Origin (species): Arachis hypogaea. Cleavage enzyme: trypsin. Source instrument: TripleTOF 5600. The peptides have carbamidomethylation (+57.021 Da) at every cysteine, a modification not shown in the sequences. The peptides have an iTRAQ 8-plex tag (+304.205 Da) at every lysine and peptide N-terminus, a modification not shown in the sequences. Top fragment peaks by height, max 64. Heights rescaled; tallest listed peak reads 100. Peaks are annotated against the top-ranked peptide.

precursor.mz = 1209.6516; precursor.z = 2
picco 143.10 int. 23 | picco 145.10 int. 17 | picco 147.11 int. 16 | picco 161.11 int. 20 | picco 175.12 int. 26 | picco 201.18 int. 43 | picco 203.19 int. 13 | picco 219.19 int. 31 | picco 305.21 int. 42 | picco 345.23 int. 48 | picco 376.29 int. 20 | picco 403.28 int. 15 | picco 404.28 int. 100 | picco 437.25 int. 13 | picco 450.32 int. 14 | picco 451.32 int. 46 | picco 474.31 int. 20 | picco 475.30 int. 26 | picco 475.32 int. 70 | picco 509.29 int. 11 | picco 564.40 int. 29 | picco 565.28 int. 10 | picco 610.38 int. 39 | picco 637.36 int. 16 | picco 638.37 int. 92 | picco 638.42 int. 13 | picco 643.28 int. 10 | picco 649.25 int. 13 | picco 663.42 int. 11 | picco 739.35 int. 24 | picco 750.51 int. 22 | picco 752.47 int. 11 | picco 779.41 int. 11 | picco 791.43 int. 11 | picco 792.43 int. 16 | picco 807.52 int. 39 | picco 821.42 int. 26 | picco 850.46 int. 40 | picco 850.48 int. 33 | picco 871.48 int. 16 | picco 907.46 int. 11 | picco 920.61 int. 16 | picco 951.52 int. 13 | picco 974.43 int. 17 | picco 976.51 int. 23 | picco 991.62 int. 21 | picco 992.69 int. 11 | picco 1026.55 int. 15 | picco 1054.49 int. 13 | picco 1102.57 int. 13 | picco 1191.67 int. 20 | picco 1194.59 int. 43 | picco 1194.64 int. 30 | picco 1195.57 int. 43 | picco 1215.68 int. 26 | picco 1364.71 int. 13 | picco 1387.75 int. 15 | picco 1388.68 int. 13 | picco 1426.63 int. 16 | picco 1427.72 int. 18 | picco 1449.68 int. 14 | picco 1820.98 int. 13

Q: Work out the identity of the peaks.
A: y1 451.32, y2 564.40, y4 750.51, y5 807.52, y6 920.61, y7 991.62, y10 1364.71, b1 404.28, b2 475.32, b3 638.37, b5 850.46, b6 907.46, b10 1427.72, a1 376.29, a3 610.38, intact tag 305.21

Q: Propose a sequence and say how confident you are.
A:
#1 VAYPDGFEEDAIGSVLK: 0.99

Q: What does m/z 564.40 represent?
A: m/z 564.40 is identified as y2, representing the last 2 residues (LK), charge 1+.